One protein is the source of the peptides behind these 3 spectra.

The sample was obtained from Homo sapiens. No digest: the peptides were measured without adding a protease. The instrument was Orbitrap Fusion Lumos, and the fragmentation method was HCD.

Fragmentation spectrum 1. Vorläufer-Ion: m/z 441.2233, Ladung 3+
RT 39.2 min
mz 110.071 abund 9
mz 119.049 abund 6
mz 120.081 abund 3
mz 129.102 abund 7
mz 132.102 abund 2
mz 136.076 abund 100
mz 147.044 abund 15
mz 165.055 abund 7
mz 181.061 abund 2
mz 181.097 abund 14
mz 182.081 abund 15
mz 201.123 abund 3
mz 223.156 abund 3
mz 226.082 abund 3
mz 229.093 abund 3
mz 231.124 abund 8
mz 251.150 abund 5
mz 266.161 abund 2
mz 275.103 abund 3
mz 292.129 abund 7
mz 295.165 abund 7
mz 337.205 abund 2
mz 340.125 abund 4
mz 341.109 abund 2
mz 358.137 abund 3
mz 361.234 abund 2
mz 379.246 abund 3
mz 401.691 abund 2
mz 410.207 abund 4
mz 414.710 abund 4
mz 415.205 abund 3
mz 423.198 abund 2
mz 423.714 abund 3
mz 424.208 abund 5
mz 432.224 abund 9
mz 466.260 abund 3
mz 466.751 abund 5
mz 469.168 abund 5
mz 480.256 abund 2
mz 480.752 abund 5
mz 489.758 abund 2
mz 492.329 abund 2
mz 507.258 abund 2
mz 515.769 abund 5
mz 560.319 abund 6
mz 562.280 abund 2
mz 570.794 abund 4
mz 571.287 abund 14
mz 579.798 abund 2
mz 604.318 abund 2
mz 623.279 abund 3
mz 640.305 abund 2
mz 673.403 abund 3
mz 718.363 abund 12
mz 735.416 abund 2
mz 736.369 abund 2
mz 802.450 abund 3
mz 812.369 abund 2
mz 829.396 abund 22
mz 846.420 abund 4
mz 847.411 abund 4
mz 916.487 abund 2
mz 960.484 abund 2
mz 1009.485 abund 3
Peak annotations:
182.081,y1 +Y
295.165,y2 +I
432.224,y3 +H
560.319,y4 +K
673.403,y5 +I
337.205,y5++
802.450,y6 +E
916.487,y7 +N
515.769,y8++ +N
579.798,y9++ +Q
292.129,b2 +YQ
570.794,b9++
507.258,y8-NH3++
571.287,y9-NH3++
275.103,b2-NH3
1009.485,b8-H2O
562.280,b9-NH3++
223.156,internal HI-CO
229.093,internal NN
251.150,internal HI
266.161,internal KH
340.125,internal NNE-H2O
358.137,internal NNE
379.246,internal IKH
492.329,internal IKHI
110.071,Imm-H
136.076,Imm-Y
Peptide call: YQNNEIKHIY
Estimated probability: 0.99

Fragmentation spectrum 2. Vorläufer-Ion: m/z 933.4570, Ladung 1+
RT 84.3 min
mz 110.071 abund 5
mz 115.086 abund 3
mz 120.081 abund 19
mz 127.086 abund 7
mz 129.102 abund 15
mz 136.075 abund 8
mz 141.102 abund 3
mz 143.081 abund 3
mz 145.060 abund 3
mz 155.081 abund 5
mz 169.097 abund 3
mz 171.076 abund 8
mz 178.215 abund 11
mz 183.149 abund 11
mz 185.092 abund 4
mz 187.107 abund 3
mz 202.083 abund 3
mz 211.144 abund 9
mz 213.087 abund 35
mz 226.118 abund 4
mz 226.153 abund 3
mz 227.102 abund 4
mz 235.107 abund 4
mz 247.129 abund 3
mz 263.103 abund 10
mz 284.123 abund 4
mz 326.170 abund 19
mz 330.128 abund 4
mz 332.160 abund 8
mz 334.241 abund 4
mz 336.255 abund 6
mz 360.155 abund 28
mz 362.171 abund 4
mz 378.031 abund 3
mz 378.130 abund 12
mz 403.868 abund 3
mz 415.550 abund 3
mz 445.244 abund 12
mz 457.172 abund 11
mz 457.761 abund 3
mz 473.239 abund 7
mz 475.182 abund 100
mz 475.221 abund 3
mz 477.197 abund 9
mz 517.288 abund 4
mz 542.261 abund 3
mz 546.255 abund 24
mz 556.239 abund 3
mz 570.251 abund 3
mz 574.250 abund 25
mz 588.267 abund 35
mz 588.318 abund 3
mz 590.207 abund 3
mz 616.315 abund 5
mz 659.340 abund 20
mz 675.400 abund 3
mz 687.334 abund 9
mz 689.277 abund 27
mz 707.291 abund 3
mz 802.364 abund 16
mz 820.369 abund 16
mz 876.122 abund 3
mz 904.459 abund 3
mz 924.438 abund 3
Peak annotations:
247.129,y2 +DL
820.369,y7
211.144,b2 +IP
326.170,b3 +D
473.239,b4 +F
588.267,b5 +D
687.334,b6 +V
802.364,b7 +D
570.251,b5-H2O
183.149,a2
445.244,a4
659.340,a6
330.128,internal DVD
360.155,internal PDF
362.171,internal FDV
378.130,internal DFD
475.182,internal PDFD
477.197,internal DFDV
574.250,internal PDFDV
689.277,internal PDFDVD
120.081,Imm-F
Peptide call: IPDFDVDL
Estimated probability: 0.98

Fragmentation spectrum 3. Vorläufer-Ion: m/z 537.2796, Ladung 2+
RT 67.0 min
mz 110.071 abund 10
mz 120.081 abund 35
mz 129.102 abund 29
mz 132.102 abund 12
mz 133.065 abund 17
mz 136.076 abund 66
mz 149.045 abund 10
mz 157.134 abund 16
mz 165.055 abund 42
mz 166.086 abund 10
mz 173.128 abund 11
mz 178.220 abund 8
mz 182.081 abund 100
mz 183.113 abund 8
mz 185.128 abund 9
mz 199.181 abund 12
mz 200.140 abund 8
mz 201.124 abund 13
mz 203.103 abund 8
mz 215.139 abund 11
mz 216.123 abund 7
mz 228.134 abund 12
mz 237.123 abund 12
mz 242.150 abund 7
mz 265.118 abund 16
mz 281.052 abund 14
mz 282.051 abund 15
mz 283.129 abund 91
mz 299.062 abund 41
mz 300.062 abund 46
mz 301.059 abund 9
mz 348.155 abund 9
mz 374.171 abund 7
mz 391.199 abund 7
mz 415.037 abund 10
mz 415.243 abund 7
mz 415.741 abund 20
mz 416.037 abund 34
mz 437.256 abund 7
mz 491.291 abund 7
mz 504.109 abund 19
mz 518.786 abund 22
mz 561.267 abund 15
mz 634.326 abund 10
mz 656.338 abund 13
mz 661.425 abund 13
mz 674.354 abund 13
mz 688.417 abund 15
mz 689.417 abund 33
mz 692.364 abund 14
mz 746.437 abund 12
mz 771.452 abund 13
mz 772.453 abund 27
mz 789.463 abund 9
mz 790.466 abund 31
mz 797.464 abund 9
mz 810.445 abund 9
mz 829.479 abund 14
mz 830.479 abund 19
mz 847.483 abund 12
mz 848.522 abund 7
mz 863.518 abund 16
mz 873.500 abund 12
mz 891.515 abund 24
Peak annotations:
182.081,y1 +Y
283.129,y2 +T
228.134,b2 +QV
391.199,b3 +Y
692.364,b6 +STL
265.118,y2-H2O
374.171,b3-NH3
561.267,b5-H2O
674.354,b6-H2O
200.140,a2
136.076,Imm-Y
Peptide call: QVYSTLVTY
Estimated probability: 0.99

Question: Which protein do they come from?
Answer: Apolipoprotein B-100 (APOB, P04114).